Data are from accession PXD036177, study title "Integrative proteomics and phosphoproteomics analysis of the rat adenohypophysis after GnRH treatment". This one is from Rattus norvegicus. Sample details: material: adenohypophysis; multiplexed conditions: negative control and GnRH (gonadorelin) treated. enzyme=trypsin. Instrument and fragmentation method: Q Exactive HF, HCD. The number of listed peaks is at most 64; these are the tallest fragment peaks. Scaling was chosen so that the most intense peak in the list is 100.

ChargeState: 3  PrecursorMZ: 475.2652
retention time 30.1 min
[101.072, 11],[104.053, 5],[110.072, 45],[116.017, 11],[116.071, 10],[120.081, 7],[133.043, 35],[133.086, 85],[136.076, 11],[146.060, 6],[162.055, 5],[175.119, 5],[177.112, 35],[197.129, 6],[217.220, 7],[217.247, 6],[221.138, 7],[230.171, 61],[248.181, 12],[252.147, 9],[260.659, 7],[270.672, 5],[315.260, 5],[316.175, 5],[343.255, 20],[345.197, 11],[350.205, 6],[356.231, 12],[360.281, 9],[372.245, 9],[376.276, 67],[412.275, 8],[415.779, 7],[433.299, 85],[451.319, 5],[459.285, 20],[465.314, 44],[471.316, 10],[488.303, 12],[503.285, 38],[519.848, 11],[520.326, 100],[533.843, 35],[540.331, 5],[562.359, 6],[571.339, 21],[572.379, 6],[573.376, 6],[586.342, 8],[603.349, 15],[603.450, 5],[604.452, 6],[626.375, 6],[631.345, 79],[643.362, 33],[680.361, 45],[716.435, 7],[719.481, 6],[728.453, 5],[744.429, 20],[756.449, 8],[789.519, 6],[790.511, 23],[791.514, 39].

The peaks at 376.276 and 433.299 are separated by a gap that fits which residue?
A gap of 57.023 fits glycine (G), residue mass 57.021.

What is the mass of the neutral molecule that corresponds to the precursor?
1422.774 Da; that is (m/z − 1.00728) times 3.

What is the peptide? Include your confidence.
(tmt)-LC(cam)QLC(cam)SGK(tmt) [confident, 99%]

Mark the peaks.
101.072 is imm(Q) | 133.043 is imm(C(cam)) | 230.171 is intact tag | 315.260 is a1 | 343.255 is b1 | 376.276 is y1 | 433.299 is y2 | 503.285 is b2 | 520.326 is y3 | 603.349 is a3 | 631.345 is b3 | 680.361 is y4 | 716.435 is a4 | 744.429 is b4

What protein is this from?
Inhibitor of carbonic anhydrase (Inhca, A0ABK0LXQ3), residues 292 to 299; it is shared, with other genes numbering 1.

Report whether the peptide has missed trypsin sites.
Missed sites: 0.

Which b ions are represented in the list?
b1, b2, b3 and b4.

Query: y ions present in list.
y1, y2, y3 and y4.